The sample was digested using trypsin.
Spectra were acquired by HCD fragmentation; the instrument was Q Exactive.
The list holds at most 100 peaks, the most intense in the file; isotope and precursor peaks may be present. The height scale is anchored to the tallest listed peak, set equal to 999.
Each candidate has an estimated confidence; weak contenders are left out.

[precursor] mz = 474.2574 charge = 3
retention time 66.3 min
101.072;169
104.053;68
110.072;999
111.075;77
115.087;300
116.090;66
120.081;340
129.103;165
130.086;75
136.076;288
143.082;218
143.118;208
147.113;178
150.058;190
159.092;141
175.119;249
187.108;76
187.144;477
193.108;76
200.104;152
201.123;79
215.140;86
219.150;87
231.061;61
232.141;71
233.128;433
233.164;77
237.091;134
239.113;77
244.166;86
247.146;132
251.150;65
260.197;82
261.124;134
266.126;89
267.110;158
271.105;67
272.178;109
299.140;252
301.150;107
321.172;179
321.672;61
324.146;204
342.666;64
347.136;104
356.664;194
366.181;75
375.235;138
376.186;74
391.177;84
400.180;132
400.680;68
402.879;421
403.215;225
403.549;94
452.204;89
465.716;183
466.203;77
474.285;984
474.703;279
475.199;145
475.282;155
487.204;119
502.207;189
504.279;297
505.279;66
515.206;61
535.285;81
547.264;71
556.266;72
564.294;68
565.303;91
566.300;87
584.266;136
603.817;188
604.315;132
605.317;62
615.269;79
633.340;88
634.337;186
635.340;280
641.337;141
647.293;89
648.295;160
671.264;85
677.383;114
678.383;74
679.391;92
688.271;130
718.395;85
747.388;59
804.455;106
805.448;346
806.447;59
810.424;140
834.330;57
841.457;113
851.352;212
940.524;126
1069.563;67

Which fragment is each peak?
imm H = 110.072, imm H 13C = 111.075, y1 = 175.119, a2 = 187.144, b2 = 215.140, y5 2+ = 321.172, y5 2+ 13C = 321.672, int. HEV = 366.181, y3 = 375.235, y10 3+ = 402.879, y10 3+ 13C = 403.215, y10 3+ 13C2 = 403.549, y4 = 504.279, y4 13C = 505.279, y9 2+ = 535.285, y10 2+ = 603.817, y10 2+ 13C = 604.315, y5 = 641.337, y7 = 841.457, y8 = 940.524, y9 = 1069.563

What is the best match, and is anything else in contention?
- TLHEVSLHESIR: 0.99